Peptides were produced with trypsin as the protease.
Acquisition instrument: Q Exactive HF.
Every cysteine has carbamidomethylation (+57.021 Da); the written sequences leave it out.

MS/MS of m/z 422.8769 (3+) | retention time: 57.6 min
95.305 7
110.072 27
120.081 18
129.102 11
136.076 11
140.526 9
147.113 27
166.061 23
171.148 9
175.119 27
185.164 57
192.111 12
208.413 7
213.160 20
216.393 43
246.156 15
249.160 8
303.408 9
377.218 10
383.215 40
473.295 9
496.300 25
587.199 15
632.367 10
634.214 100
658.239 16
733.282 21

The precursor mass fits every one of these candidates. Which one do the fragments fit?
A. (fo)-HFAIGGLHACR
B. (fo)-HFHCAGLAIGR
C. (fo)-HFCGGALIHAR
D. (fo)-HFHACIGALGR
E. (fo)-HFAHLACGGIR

Answer: C
b and y ion matches: 2 for A, 2 for B, 8 for C, 2 for D and 2 for E.

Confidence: probable
Identified fragments:
y(1) 175.119
y(2) 246.156
y(3) 383.215
y(3)(2+) 192.111
y(4) 496.300
b(1) 166.061
b(5) 587.199
b(6) 658.239
H immonium 110.072
F immonium 120.081